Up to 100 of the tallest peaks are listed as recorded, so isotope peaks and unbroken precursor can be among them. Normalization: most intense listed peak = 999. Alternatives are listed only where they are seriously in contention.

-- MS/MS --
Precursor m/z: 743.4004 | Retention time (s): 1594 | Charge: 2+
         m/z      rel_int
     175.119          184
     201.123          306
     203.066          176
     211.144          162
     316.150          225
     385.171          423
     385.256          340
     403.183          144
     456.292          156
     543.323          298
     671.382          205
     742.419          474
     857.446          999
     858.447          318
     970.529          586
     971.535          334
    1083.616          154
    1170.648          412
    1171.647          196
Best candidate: SDISLLDAQSAPLR
Confidence: secure
Modified residues: none
Calculated monoisotopic mass: 1484.7835 Da
Intensity explained: 92%
Bond coverage: 10 of 13
Protein: Beta-lactoglobulin (LGB, P02754)
Observed mass: 1484.786 Da
Peptide ends: one end was not made by the enzyme
Order not fixed by the main ion series: S1-D2, D7-A8, P12-L13
Peaks accounted for: y1 (175.119) | int IS (201.123) | b2 (203.066) | int PL (211.144) | b3 (316.150) | b4-H2O (385.171) | y3 (385.256) | b4 (403.183) | y4 (456.292) | y5 (543.323) | y6 (671.382) | y8 (857.446) | y8 isotope (858.447) | y9 (970.529) | y9 isotope (971.535) | y10 (1083.616) | y11 (1170.648) | y11 isotope (1171.647)

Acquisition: Sample: Homo sapiens. Sample conditions: material: neutrophil extracellular trap proteins (nuclease-released); treatment: A23187 (calcium ionophore); dose: 3.8 µM; time: 4 h stimulation; medium: RPMI 1640 with 2% human AB serum. Proteolytic enzyme: trypsin. The data come from Q Exactive.